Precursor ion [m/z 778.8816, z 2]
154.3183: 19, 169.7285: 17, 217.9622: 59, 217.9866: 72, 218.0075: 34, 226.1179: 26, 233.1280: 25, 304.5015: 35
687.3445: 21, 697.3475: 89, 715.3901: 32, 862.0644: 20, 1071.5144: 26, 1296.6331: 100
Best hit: YPPQQQQQQQQR, probability 0.90
Modified residues: none | Theoretical neutral mass: 1555.7492 Da | Share of listed intensity explained: 50% | Bond coverage: 4 of 11 | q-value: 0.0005 | Taxon: Homo sapiens | Neutral mass: 1555.749 Da
Fragment ions:
226.1179: internal PQ
233.1280: a(2)
687.3445: y(5)
697.3475: y(11)²⁺
1071.5144: y(8)
1296.6331: y(10)

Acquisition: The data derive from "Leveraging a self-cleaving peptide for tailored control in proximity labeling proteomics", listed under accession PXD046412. The biological material was derived from Homo sapiens. Proteins were digested with trypsin. The instrument in this experiment was Q Exactive HF. Charge deconvolution was applied to those fragments whose charge was readable.